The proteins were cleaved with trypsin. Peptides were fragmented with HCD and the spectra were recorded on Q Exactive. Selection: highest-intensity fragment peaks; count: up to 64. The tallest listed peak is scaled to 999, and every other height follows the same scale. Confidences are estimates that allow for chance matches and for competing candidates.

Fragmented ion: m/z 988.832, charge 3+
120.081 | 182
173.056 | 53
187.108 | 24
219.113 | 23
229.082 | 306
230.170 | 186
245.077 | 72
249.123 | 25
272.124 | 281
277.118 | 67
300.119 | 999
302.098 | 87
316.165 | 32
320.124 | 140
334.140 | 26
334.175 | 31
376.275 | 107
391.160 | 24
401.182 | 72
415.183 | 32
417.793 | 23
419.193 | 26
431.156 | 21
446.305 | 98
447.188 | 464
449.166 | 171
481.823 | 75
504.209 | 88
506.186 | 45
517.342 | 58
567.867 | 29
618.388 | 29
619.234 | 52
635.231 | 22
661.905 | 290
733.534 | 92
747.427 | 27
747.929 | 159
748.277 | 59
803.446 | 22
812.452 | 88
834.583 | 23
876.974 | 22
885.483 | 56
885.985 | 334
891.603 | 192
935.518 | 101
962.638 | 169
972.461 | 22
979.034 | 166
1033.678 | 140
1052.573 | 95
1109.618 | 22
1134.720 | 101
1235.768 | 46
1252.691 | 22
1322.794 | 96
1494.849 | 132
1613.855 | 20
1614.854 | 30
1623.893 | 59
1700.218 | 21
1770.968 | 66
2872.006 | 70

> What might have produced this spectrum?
{"(ac)-ADAFGDELFSVFEGDSTTAAGTK(tmt)K(tmt)": "secure, 99%"}

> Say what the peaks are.
120.081: immonium F; 173.056: int. GD; 187.108: int. SV; 219.113: int. AF; 229.082: b2; 230.170: whole tag; 245.077: int. DE; 249.123: int. FE-CO; 272.124: a3; 277.118: int. FE; 300.119: b3; 302.098: int. GDE; 316.165: int. FSV-H2O; 320.124: int. FGD; 334.140: int. DAF; 334.175: int. FSV; 376.275: y1; 391.160: int. DAFG; 415.183: int. GDEL; 417.793: y3^2; 419.193: a4; 446.305: y4^2; 447.188: b4; 449.166: int. FGDE; 481.823: y5^2; 504.209: b5; 517.342: y6^2; 567.867: y7^2; 618.388: y8^2; 619.234: b6; 661.905: y9^2; 733.534: y2; 747.929: y11^2; 748.277: b7; 803.446: y12-H2O^2; 812.452: y12^2; 834.583: y3; 876.974: y13-H2O^2; 885.985: y13^2; 891.603: y4; 935.518: y14^2; 962.638: y5; 979.034: y15^2; 1033.678: y6; 1052.573: y16^2; 1134.720: y7; 1235.768: y8; 1322.794: y9; 1494.849: y11; 1623.893: y12; 1770.968: y13

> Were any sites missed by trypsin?
1, namely after K23.